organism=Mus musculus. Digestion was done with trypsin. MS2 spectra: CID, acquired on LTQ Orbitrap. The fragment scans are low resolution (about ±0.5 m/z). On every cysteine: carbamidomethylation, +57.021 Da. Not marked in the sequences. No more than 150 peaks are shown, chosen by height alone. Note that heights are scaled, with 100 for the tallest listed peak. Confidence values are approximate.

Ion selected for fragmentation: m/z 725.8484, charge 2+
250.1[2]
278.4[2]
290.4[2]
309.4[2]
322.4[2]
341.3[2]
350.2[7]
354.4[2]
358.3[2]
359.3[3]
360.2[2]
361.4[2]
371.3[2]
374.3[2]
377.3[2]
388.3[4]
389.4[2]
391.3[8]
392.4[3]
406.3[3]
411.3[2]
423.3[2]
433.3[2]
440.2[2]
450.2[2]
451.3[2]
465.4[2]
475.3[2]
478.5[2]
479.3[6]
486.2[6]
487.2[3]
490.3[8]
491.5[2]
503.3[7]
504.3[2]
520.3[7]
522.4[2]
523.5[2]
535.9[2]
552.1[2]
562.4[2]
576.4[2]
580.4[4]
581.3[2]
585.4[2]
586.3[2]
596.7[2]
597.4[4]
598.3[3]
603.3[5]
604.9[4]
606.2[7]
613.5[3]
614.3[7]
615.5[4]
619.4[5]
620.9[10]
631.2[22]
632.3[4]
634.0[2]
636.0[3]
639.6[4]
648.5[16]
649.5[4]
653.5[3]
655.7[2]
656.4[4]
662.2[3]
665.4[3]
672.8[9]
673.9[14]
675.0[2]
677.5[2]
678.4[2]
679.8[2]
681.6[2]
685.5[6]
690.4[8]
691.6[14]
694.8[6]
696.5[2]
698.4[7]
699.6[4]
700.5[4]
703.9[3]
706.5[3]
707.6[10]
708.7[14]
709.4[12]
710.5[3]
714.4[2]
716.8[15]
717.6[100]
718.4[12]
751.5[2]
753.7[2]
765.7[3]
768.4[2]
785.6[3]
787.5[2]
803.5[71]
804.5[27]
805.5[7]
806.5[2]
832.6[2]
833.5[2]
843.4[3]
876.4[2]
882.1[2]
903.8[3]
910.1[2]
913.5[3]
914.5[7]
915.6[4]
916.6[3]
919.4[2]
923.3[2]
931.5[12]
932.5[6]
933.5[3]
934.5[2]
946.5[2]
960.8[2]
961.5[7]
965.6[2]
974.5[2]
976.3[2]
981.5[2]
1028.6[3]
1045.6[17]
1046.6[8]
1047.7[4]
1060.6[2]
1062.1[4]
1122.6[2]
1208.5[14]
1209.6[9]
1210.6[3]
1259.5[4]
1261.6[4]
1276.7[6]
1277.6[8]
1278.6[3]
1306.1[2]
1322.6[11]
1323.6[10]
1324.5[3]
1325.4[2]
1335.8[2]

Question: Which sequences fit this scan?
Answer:
#1 KNYNQPSEVTDR (firm)

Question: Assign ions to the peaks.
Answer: 374.3 -> y3-NH3, 388.3 -> b3-H2O, 391.3 -> y3, 392.4 -> y3 iso1, 406.3 -> b3, 490.3 -> y4, 491.5 -> y4 iso1, 503.3 -> b4-NH3, 504.3 -> b4-NH3 iso1, 520.3 -> b4, 619.4 -> y5, 631.2 -> b5-NH3, 632.3 -> b5-NH3 iso1, 648.5 -> b5, 649.5 -> b5 iso1, 716.8 -> precursor-H2O^2, 803.5 -> y7, 804.5 -> y7 iso1, 913.5 -> y8-H2O, 914.5 -> y8-NH3, 915.6 -> y8-NH3 iso1, 931.5 -> y8, 932.5 -> y8 iso1, 961.5 -> b8, 1045.6 -> y9, 1046.6 -> y9 iso1, 1060.6 -> b9, 1208.5 -> y10, 1209.6 -> y10 iso1, 1276.7 -> b11, 1322.6 -> y11, 1323.6 -> y11 iso1

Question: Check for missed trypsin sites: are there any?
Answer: 1, on the C-terminal side of K1.